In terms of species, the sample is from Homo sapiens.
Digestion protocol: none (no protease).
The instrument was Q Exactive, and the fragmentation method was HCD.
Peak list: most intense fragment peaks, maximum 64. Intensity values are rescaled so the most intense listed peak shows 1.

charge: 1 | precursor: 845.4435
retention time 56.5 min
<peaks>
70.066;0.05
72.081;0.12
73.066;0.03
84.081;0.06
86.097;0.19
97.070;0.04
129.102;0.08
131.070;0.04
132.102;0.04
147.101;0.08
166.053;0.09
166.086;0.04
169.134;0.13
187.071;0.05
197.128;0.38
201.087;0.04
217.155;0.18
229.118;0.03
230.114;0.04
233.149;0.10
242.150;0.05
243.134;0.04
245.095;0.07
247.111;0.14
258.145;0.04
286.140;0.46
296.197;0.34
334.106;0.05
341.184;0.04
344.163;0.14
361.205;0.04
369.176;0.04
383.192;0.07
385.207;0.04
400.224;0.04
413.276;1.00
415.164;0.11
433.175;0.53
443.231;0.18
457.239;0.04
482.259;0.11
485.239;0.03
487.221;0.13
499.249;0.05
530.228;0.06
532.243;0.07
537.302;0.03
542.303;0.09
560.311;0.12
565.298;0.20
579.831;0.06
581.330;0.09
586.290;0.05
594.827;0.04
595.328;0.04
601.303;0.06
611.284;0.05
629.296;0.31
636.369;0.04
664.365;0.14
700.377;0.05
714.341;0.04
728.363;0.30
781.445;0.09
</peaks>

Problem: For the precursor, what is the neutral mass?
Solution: 844.436 Da [(m/z − 1.00728) × 1].

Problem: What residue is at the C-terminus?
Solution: Valine, symbol V.

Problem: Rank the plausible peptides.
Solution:
1. GEVM(+15.99)PVVV [almost certain]

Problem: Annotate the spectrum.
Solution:
- imm. P, 70.07
- imm. V, 72.08
- internal PV-CO, 169.13
- b2+, 187.07
- internal PV, 197.13
- y2+, 217.16
- internal EV, 229.12
- internal M(+15.99)P, 245.10
- internal VM(+15.99), 247.11
- a3+, 258.15
- b3+, 286.14
- internal PVV, 296.20
- internal VM(+15.99)P, 344.16
- b4-CH4SO+, 369.18
- y4+, 413.28
- b4-H2O+, 415.16
- b4+, 433.18
- internal VM(+15.99)PV, 443.23
- b5+, 530.23
- y5+, 560.31
- b6-CH4SO+, 565.30
- a6+, 601.30
- b6-H2O+, 611.28
- b6+, 629.30
- b7-CH4SO+, 664.37
- b7+, 728.36
- parent-CH4SO+, 781.45

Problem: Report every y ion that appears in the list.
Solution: y2, y4 and y5.

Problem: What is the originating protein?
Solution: U11/U12 small nuclear ribonucleoprotein 25 kDa protein (SNRNP25, Q9BV90), residues 50 to 57.

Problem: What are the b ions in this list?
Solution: b2, b3, b4, b5, b6 and b7.